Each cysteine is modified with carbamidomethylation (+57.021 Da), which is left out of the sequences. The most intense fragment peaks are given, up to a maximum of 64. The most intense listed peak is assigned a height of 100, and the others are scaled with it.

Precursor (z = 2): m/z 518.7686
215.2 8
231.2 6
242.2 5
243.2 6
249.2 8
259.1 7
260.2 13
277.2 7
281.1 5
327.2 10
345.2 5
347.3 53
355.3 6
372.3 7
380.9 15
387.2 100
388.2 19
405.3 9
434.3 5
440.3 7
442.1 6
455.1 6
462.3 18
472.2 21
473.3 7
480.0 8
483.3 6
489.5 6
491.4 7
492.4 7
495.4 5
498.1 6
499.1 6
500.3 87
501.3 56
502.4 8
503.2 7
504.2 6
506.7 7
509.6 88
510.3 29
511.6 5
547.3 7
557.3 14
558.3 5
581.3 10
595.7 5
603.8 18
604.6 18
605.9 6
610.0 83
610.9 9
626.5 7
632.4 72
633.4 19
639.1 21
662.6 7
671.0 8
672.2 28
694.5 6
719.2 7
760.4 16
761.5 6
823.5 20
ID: YIQNLEEK
Match confidence: 55%
Close rivals: EFQLGDSLK (20%)
Another sequence also explains some of the peaks.
Neutral mass: 1035.523 Da
Peak identities for the first candidate:
m/z 249.2: a2
m/z 277.2: b2
m/z 380.9: y6²⁺
m/z 387.2: b3-H2O
m/z 405.3: b3 or y3
m/z 509.6: prec-H2O²⁺
m/z 632.4: y5
m/z 633.4: y5 M+1
m/z 760.4: y6

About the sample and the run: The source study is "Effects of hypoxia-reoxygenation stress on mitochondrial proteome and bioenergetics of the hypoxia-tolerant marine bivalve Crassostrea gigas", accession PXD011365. Derived from Magallana gigas. Sample details: material: gill mitochondria; extract: phosphoprotein-enriched mitochondrial proteins. Proteins were digested with trypsin. Expect fragment mass errors of up to 0.5 m/z.